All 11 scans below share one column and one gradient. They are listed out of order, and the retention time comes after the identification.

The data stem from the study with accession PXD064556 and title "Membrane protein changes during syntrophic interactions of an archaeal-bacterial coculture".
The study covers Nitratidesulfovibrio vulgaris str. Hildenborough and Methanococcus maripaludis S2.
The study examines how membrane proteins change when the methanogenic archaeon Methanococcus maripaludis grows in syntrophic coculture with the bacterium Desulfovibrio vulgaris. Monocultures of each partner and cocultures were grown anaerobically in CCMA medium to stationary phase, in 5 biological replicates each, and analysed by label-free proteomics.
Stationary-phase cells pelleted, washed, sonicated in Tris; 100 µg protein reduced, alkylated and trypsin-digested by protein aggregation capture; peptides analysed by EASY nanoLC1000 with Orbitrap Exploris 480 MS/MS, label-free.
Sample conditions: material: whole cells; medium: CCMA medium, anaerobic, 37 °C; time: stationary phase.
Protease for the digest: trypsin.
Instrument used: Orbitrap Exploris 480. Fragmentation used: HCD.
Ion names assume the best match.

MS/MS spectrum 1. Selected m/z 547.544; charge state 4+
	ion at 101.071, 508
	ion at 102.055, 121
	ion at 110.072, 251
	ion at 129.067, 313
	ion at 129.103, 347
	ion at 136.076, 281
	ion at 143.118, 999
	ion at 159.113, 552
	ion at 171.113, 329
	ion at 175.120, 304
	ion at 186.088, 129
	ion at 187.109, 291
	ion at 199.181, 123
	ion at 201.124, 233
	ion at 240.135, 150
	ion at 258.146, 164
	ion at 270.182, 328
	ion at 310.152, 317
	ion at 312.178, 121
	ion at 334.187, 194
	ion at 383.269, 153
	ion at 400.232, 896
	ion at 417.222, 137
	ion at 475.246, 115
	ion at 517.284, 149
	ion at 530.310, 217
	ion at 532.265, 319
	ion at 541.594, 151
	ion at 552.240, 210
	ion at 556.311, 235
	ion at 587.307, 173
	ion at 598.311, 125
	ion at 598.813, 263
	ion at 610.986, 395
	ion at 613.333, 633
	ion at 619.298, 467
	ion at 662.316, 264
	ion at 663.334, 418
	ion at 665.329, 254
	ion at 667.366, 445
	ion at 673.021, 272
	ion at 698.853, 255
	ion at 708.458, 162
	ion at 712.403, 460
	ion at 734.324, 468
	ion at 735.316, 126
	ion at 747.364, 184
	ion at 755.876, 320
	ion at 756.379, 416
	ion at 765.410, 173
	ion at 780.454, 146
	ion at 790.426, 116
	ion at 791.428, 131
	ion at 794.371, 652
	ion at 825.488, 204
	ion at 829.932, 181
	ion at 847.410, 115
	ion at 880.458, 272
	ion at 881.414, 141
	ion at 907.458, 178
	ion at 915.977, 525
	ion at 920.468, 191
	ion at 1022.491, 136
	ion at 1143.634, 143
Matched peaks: 143.118 -> a2, 915.977 -> y15++, 101.071 -> imm. Q, 667.366 -> y5, 610.986 -> y15+++, 171.113 -> b2, 175.120 -> y1, 136.076 -> imm. Y, 673.021 -> y17+++, 880.458 -> y14++, 110.072 -> imm. H, 530.310 -> y4, 334.187 -> y5++, 829.932 -> y13++, 907.458 -> y15-NH3++, 587.307 -> y14+++, 765.410 -> y12++, 258.146 -> b3, 240.135 -> b3-H2O, 780.454 -> y6, 1143.634 -> y9, 417.222 -> y3, 102.055 -> imm. E
Match: AVSVATEEEKSYLIHIQNR, probability 99%
Probable second peptide in the scan: GVLLVGPPGTGK [z=2] - 270.182 -> b3, 383.269 -> b4, 556.311 -> y6, 613.333 -> y7, 712.403 -> y8, 825.488 -> y9
tR = 24.6 min

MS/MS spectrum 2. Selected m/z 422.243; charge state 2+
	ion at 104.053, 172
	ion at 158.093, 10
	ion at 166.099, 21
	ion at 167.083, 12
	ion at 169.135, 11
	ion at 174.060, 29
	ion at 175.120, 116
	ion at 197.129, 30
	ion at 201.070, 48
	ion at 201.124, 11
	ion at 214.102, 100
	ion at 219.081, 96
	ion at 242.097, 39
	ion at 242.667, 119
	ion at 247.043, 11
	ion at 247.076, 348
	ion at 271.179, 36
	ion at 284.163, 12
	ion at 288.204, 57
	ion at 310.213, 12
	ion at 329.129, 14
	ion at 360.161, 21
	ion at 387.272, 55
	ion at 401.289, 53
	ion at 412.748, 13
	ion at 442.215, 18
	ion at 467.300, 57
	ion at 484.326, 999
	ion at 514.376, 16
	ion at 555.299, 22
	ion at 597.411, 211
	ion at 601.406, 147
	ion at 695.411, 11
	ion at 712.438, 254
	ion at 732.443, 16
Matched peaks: 484.326 -> y4, 247.076 -> b2, 712.438 -> y6, 597.411 -> y5, 104.053 -> imm. M, 242.667 -> y4++, 175.120 -> y1, 219.081 -> a2, 288.204 -> y2, 467.300 -> y4-NH3, 387.272 -> y3, 271.179 -> y2-NH3, 197.129 -> int PV, 360.161 -> b3, 310.213 -> int IPV, 695.411 -> y6-NH3, 169.135 -> int PV-CO, 158.093 -> y1-NH3
Match: MDIPVIR, probability 99%
tR = 27.5 min

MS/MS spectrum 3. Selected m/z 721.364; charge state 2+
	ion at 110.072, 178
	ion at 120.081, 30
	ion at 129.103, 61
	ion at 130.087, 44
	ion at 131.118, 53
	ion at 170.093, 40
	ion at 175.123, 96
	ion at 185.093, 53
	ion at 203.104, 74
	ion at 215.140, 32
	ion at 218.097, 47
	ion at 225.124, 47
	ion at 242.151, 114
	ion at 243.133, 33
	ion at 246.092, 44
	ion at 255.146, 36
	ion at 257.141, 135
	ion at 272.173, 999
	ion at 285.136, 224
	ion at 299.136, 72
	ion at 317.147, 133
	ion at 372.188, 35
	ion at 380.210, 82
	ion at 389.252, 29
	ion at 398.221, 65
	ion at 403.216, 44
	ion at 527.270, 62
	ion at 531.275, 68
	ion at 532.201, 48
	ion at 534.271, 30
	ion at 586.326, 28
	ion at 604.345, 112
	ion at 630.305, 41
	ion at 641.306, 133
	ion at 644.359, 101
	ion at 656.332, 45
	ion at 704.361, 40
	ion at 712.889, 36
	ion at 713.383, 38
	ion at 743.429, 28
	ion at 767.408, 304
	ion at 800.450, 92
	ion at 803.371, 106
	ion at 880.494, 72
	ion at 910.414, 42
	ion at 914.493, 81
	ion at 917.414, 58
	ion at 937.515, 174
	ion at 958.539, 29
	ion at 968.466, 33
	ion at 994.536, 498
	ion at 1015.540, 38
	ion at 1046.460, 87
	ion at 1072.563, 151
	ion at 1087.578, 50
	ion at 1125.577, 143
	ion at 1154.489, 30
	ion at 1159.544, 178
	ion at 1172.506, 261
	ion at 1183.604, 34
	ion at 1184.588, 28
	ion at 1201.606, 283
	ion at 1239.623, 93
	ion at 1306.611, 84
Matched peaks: 994.536 -> y9, 767.408 -> y6, 937.515 -> y8, 1125.577 -> y10, 317.147 -> b3, 604.345 -> y5, 1239.623 -> y11, 203.104 -> b2, 299.136 -> b3-H2O, 880.494 -> y7, 185.093 -> b2-H2O, 246.092 -> int MGG, 389.252 -> y3
Match: TTNMGGIYSQTIR, probability 99%
Probable second peptide in the scan: HFIENPGDFDPR [z=2] - 272.173 -> y2, 285.136 -> b2, 398.221 -> b3, 534.271 -> y4, 641.306 -> b5, 803.371 -> y7, 910.414 -> b8, 917.414 -> y8, 1046.460 -> y9, 1159.544 -> y10, 1172.506 -> b10, 1306.611 -> y11
tR = 23.1 min

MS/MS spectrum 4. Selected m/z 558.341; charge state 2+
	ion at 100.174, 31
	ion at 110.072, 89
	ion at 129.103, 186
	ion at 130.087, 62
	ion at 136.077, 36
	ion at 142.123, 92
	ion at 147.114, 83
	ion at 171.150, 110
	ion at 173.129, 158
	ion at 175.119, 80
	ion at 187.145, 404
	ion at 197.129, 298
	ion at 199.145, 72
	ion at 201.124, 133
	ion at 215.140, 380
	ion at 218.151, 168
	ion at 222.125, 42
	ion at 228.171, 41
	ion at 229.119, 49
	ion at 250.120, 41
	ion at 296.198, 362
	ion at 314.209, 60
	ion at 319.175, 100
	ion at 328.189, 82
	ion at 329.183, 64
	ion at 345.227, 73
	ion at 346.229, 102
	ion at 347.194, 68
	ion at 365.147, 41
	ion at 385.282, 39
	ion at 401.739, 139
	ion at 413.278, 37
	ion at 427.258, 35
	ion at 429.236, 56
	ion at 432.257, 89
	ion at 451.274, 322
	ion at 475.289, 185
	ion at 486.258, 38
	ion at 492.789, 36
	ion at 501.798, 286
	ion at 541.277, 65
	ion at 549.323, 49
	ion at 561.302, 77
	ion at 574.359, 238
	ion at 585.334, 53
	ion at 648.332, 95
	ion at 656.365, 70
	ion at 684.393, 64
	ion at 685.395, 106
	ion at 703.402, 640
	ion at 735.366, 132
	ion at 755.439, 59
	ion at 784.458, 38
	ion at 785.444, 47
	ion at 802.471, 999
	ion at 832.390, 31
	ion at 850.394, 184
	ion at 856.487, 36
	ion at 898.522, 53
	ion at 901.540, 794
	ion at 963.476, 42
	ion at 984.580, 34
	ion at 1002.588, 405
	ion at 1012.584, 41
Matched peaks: 802.471 -> y7, 901.540 -> y8, 703.402 -> y6, 1002.588 -> y9, 187.145 -> a2, 215.140 -> b2, 296.198 -> b3-H2O, 451.274 -> y8++, 197.129 -> b2-H2O, 501.798 -> y9++, 574.359 -> y5, 129.103 -> y1-H2O, 475.289 -> y4, 218.151 -> y2, 401.739 -> y7++, 201.124 -> y2-NH3, 171.150 -> int VV-CO, 685.395 -> y6-H2O, 147.114 -> y1, 328.189 -> int VVE, 199.145 -> int VV, 347.194 -> y3, 329.183 -> y3-H2O, 130.087 -> y1-NH3, 314.209 -> b3, 429.236 -> int TVVE, 898.522 -> b8, 229.119 -> int VE, 785.444 -> y7-NH3, 228.171 -> int VK, 385.282 -> a4, 486.258 -> int EVKE, 784.458 -> y7-H2O, 413.278 -> b4, 492.789 -> y9-H2O++, 427.258 -> int VVEV, 984.580 -> y9-H2O
Match: ITVVEVKEAK, probability 99%
tR = 13.3 min

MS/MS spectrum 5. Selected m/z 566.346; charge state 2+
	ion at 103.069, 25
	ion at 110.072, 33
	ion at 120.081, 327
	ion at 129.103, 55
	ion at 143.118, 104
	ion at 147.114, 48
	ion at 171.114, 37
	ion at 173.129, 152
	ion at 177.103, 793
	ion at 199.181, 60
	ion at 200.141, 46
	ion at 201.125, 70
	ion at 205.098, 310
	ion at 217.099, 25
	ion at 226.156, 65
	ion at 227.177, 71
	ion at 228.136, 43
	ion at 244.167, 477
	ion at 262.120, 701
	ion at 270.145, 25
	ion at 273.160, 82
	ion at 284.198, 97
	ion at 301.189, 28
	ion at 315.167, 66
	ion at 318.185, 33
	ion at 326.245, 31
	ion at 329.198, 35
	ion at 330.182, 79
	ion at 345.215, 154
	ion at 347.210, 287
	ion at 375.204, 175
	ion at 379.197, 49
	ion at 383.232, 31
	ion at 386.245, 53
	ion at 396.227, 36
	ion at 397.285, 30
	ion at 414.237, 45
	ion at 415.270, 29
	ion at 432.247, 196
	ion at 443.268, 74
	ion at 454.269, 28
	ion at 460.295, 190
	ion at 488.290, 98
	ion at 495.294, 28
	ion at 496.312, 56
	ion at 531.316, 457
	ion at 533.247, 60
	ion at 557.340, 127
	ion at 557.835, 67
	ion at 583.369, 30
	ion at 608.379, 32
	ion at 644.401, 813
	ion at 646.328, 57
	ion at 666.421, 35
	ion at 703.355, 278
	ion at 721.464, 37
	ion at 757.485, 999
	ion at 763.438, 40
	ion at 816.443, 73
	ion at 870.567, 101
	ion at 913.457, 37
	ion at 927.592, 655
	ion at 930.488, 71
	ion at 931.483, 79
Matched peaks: 757.485 -> y7, 644.401 -> y6, 177.103 -> a2, 262.120 -> b3, 927.592 -> y9, 244.167 -> y2, 531.316 -> y5, 120.081 -> imm. F, 205.098 -> b2, 347.210 -> a4, 432.247 -> y4, 460.295 -> a5, 375.204 -> b4, 345.215 -> y3, 557.340 -> precursor-H2O++, 143.118 -> int GL-CO, 870.567 -> y8, 488.290 -> b5, 284.198 -> int GLL, 227.177 -> int LL, 557.835 -> precursor-NH3++, 226.156 -> y2-H2O, 199.181 -> int LL-CO, 129.103 -> y1-H2O, 147.114 -> y1, 414.237 -> y4-H2O, 171.114 -> int GL, 318.185 -> int FGL, 326.245 -> int LIV, 397.285 -> int GLLI, 583.369 -> b6-H2O
Match: GFGLLIVSTPK, probability 99%
tR = 34.6 min

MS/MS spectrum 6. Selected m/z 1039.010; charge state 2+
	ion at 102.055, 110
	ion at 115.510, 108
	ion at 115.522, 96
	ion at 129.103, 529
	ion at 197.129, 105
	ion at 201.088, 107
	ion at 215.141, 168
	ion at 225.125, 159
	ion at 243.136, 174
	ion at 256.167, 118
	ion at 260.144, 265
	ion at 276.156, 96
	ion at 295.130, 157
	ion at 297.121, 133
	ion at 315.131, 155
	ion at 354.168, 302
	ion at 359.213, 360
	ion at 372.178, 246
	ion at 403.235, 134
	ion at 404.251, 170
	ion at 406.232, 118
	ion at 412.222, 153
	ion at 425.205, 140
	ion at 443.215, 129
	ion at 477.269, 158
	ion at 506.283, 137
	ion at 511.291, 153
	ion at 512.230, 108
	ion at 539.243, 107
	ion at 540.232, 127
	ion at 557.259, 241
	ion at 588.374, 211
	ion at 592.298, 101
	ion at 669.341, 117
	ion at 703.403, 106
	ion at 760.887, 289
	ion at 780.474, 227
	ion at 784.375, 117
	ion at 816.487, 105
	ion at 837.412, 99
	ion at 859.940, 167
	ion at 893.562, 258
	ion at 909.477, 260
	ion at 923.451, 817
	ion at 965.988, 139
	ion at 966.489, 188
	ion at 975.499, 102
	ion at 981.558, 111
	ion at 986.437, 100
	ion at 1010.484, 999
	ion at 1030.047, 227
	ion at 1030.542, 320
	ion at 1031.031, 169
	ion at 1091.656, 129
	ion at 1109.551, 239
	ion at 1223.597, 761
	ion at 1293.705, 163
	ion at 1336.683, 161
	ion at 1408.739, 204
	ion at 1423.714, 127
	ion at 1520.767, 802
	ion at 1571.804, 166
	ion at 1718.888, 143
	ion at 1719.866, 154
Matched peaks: 1010.484 -> y10, 923.451 -> y9, 1520.767 -> y15, 1223.597 -> y12, 129.103 -> y1-H2O, 354.168 -> b3-H2O, 760.887 -> y15++, 372.178 -> b3, 557.259 -> b5, 1109.551 -> y11, 243.136 -> b2, 215.141 -> a2, 1336.683 -> y13, 225.125 -> b2-H2O, 477.269 -> y5, 315.131 -> int EAN, 412.222 -> int NPSI, 511.291 -> int PSINV, 425.205 -> b4-H2O, 297.121 -> int EAN-H2O, 443.215 -> b4, 540.232 -> b5-NH3, 1423.714 -> y14, 406.232 -> y4, 102.055 -> a1, 201.088 -> int EA, 592.298 -> y6
Match: ELEANPSINVSPSFDATGTK, probability 99%
Probable second peptide in the scan: MKVFYDSDFKLDALKEK [z=2] - 260.144 -> b2, 276.156 -> y2, 359.213 -> b3, 404.251 -> y3, 506.283 -> b4, 588.374 -> y5, 669.341 -> b5, 703.403 -> y6, 784.375 -> b6, 816.487 -> y7, 986.437 -> b8, 1091.656 -> y9, 1293.705 -> y11, 1408.739 -> y12, 1571.804 -> y13
tR = 27.6 min

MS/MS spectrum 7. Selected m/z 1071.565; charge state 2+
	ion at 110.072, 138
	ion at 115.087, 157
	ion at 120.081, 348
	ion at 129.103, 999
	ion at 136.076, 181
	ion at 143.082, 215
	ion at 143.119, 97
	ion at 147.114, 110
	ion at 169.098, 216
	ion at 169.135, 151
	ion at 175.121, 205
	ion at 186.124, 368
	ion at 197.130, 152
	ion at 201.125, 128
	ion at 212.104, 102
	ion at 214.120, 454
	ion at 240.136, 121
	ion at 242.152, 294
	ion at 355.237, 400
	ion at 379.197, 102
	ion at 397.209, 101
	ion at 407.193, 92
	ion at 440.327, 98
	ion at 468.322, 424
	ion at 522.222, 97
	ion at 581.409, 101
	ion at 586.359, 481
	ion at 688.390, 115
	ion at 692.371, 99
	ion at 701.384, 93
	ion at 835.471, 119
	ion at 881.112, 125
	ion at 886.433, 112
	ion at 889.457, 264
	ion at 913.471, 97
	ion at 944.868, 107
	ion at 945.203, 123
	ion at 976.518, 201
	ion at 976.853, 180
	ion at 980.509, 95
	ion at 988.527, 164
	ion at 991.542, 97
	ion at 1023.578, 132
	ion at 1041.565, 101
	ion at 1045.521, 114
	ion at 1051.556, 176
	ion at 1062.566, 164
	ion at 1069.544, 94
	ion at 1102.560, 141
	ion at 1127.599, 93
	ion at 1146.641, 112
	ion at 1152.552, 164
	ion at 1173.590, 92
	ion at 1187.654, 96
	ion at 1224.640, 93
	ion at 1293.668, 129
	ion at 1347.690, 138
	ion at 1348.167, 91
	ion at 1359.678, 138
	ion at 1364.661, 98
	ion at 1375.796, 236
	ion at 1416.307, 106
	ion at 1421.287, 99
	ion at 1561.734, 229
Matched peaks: 129.103 -> y1-H2O, 586.359 -> y6, 468.322 -> b5, 355.237 -> b4, 242.152 -> b3, 889.457 -> y9, 1561.734 -> y16, 143.082 -> b2, 1062.566 -> precursor-H2O++, 988.527 -> y10, 115.087 -> a2, 1102.560 -> y11, 1359.678 -> y14, 1293.668 -> b14-NH3, 201.125 -> y2-NH3, 147.114 -> y1, 581.409 -> b6, 440.327 -> a5, 991.542 -> y20-H2O++, 701.384 -> y7, 1173.590 -> y12
Match: AAVILISDGEANVGMDPVTAAK, probability 99%
tR = 49.0 min

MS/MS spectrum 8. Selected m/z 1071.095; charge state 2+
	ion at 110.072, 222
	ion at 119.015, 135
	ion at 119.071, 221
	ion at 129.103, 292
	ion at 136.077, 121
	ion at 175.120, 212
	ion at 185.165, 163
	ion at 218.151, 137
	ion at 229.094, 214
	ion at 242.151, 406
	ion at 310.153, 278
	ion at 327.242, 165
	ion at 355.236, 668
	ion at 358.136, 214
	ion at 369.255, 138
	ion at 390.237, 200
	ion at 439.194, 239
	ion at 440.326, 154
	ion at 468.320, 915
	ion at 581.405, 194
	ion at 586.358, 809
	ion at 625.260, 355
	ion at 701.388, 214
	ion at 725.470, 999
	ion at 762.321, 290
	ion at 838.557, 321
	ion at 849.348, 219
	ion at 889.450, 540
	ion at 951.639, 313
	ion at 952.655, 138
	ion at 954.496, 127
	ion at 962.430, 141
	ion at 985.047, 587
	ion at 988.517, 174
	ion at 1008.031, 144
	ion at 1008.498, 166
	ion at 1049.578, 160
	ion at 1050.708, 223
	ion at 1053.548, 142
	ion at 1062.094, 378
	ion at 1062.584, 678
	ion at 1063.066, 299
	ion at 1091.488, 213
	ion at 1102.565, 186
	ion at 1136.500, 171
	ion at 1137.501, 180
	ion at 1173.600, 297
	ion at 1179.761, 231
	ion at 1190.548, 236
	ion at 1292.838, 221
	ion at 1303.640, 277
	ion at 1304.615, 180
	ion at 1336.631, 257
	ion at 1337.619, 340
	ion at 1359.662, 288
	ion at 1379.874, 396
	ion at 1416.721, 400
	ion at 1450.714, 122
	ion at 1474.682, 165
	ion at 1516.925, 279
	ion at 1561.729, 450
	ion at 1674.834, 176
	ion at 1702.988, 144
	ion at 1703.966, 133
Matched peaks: 725.470 -> y6, 1062.584 -> precursor-NH3++, 985.047 -> y17++, 1416.721 -> b13, 1379.874 -> y12, 1062.094 -> precursor-H2O++, 625.260 -> b6, 838.557 -> y7, 951.639 -> y8, 762.321 -> b7, 1516.925 -> y13, 310.153 -> b3, 1303.640 -> b12, 439.194 -> b4, 1190.548 -> b11, 1179.761 -> y10, 1050.708 -> y9, 110.072 -> imm. H, 1292.838 -> y11, 849.348 -> b8, 1091.488 -> b10, 175.120 -> y1, 1702.988 -> y15, 962.430 -> b9
Match: TAHEGEHSLEVLLPLLQVR, probability 99%
Probable second peptide in the scan: AAVILISDGEANVGMDPVTAAK [z=2] - 218.151 -> y2, 242.151 -> b3, 355.236 -> b4, 390.237 -> y4, 468.320 -> b5, 581.405 -> b6, 586.358 -> y6, 701.388 -> y7, 889.450 -> y9, 988.517 -> y10, 1102.565 -> y11, 1173.600 -> y12, 1359.662 -> y14, 1474.682 -> y15, 1561.729 -> y16
tR = 38.6 min

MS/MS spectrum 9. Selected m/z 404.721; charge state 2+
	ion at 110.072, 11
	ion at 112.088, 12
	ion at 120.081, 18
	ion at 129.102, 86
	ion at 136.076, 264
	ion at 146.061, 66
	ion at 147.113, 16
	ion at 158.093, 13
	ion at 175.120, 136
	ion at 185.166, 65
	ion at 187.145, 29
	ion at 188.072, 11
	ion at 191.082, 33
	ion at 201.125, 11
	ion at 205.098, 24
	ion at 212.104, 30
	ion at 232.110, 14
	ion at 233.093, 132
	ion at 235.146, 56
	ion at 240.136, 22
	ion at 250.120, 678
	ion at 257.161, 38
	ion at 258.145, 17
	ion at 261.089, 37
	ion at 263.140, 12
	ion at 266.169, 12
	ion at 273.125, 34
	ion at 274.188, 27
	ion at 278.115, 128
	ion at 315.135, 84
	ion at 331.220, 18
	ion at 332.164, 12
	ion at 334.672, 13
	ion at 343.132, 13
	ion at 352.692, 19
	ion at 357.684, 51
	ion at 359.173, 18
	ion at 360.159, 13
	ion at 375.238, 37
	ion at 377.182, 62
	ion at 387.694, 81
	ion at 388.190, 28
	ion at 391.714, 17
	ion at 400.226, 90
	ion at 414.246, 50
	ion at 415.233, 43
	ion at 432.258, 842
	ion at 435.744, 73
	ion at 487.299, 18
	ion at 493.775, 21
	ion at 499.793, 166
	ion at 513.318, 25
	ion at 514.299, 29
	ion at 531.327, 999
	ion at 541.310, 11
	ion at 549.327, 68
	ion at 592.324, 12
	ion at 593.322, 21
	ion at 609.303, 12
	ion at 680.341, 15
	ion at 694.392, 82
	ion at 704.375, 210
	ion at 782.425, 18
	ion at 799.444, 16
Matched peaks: 531.327 -> y5, 432.258 -> y4, 250.120 -> a2, 136.076 -> imm. Y, 175.120 -> y1, 278.115 -> b2, 694.392 -> y6, 377.182 -> b3, 235.146 -> int YV-CO, 414.246 -> y4-H2O, 415.233 -> y4-NH3, 257.161 -> y2-NH3, 261.089 -> b2-NH3, 375.238 -> y3, 514.299 -> y5-NH3, 274.188 -> y2, 513.318 -> y5-H2O, 240.136 -> int VGT-H2O, 359.173 -> b3-H2O, 258.145 -> int VGT, 158.093 -> y1-NH3, 360.159 -> b3-NH3, 263.140 -> int YV, 112.088 -> imm. R-NH3, 266.169 -> y5++, 201.125 -> int TV
Match: NYVGTVR, probability 99%
tR = 11.1 min

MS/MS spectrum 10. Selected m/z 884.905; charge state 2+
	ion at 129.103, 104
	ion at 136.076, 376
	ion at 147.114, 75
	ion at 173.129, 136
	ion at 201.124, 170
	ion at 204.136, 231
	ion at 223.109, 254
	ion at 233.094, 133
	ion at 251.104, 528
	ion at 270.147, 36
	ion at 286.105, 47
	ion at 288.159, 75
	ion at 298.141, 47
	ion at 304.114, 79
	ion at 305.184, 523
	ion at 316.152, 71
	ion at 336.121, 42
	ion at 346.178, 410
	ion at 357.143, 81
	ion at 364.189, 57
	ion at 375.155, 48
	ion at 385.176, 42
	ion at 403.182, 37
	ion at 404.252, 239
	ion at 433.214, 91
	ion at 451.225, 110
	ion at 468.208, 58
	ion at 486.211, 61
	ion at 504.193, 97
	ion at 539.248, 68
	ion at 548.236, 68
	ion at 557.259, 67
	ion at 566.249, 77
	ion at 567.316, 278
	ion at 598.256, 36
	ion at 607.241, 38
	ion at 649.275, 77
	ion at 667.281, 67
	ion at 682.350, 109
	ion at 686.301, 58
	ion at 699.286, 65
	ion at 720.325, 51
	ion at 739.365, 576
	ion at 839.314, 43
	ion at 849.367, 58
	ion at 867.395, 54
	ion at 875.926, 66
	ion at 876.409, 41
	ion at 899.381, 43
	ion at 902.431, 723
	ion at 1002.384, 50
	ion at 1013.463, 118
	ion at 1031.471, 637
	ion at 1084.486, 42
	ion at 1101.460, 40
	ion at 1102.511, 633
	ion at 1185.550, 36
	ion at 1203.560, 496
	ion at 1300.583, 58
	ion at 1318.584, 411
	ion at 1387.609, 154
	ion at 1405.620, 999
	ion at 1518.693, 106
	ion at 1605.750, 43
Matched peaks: 1405.620 -> y13, 902.431 -> y8, 1031.471 -> y9, 1102.511 -> y10, 739.365 -> y7, 251.104 -> b2, 305.184 -> y3, 1203.560 -> y11, 1318.584 -> y12, 346.178 -> b3-H2O, 136.076 -> imm. Y, 567.316 -> y5, 223.109 -> a2, 404.252 -> y4, 204.136 -> y2, 201.124 -> int SI, 1387.609 -> y13-H2O, 173.129 -> int SI-CO, 233.094 -> b2-H2O, 1013.463 -> y9-H2O, 451.225 -> b4, 682.350 -> y6, 1518.693 -> y14, 129.103 -> y1-H2O, 433.214 -> b4-H2O, 304.114 -> int SDT, 566.249 -> b5, 147.114 -> y1, 288.159 -> y3-NH3, 316.152 -> int ISD, 548.236 -> b5-H2O, 849.367 -> b8-H2O, 1300.583 -> y12-H2O, 364.189 -> b3, 720.325 -> b7-H2O, 375.155 -> int SDTA, 298.141 -> int ISD-H2O, 286.105 -> int SDT-H2O, 1605.750 -> y15, 336.121 -> int YGD, 403.182 -> int SISD, 1185.550 -> y11-H2O
Match: YSISDTAEYGDYVTGK, probability 99%
tR = 27.9 min

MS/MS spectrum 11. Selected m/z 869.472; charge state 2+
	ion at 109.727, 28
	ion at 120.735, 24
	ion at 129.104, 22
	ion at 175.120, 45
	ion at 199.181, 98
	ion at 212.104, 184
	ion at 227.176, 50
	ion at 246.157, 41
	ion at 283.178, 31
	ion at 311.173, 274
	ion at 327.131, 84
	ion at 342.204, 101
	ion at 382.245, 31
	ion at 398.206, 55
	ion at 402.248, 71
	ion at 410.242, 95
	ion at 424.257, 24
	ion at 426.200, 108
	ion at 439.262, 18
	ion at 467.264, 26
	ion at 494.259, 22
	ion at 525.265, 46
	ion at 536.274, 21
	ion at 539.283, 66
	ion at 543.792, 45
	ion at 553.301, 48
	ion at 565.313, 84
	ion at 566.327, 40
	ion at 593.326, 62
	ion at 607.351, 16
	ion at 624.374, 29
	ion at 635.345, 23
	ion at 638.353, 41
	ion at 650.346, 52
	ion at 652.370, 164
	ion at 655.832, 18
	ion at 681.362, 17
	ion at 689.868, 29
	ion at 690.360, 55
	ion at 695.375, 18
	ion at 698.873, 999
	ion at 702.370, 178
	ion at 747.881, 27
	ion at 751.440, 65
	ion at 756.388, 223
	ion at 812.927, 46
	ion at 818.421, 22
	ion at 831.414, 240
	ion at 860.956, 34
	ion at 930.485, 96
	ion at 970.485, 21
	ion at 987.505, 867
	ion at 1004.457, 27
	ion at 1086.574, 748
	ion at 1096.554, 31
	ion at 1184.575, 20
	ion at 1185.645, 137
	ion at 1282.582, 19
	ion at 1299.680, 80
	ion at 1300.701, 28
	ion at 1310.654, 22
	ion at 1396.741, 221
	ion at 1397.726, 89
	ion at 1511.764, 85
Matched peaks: 698.873 -> y13++, 987.505 -> y9, 1086.574 -> y10, 311.173 -> int PNV, 831.414 -> y7, 756.388 -> y14++, 1396.741 -> y13, 212.104 -> int PN, 702.370 -> y6, 652.370 -> b6, 1185.645 -> y11, 426.200 -> int DPNV, 342.204 -> b3, 199.181 -> a2, 930.485 -> y8, 410.242 -> int PNVV, 1511.764 -> y14, 565.313 -> y5, 327.131 -> int DPN, 1299.680 -> y12, 402.248 -> y4, 751.440 -> b7, 593.326 -> y11++, 690.360 -> y13-NH3++, 650.346 -> y12++, 227.176 -> b2, 553.301 -> b5, 812.927 -> y15++, 543.792 -> y10++, 175.120 -> y1, 246.157 -> y2, 860.956 -> precursor-NH3++, 689.868 -> y13-H2O++, 624.374 -> a6, 747.881 -> y14-NH3++, 467.264 -> int PNVVG, 635.345 -> b6-NH3, 494.259 -> y9++, 536.274 -> b5-NH3, 970.485 -> y9-NH3
Match: ILDPNVVGVEHYGVAR, probability 99%
tR = 26.1 min